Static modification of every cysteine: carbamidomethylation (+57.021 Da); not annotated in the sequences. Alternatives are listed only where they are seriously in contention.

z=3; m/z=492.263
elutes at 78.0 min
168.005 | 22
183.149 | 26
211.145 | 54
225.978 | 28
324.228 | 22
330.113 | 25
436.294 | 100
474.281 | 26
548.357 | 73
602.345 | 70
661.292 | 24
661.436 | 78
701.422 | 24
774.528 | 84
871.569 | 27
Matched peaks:
474.281 → y3
602.345 → y4
701.422 → y5
661.292 → b6
330.113 → b3-H2O
Candidates:
1. EM(+15.99)ALEALVQLWR | very likely
Modified residues: oxidation on M2; Monoisotopic mass: 1473.7650 Da; Bond coverage: 4 of 11; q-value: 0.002

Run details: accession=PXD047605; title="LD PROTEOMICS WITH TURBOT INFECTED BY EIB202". The sample originates from Scophthalmus maximus. Conditions of this sample: material: liver lipid droplets; time: 48 hours post-injection; treatment: PBS injection (control). The peptides result from digestion with trypsin. Spectra were recorded on Q Exactive HF using HCD fragmentation.